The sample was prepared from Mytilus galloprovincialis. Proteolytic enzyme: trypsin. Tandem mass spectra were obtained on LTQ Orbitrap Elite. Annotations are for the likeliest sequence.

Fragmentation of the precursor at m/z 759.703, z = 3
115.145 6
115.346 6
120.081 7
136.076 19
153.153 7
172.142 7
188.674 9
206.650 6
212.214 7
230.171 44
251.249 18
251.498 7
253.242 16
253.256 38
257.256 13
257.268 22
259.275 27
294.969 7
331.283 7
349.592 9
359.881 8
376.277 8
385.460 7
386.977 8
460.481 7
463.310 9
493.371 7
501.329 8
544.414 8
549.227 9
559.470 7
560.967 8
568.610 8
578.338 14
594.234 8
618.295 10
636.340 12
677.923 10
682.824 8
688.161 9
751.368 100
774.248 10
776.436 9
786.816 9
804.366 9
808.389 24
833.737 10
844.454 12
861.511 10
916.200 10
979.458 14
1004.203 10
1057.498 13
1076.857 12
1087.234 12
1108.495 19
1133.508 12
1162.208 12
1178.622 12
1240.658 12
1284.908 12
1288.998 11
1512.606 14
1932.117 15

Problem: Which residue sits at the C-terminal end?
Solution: Lysine, i.e. K.

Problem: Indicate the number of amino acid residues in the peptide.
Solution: 15 residues in total.

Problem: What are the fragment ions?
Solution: y1 +K[TMT6plex] at 376.28 | y2 +S at 463.31 | y3 +D at 578.34 | y5 +DD at 808.39 | b3 +[TMT6plex]-FMQ at 636.34 | b4 +D at 751.37 | b6 +PM at 979.46 | b7 +E at 1108.50 | immonium F at 120.08 | immonium Y at 136.08 | cleaved tag at 230.17

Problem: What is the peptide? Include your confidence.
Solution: [TMT6plex]-FMQDPMEVYVDDDSK[TMT6plex]
Confidence: 0.90

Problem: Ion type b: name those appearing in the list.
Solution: b3, b4, b6 and b7.

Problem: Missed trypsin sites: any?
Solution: It has none.

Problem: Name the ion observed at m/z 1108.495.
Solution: The m/z 1108.495 peak is b7, meaning the first 7 residues (FMQDPME), charge 1+.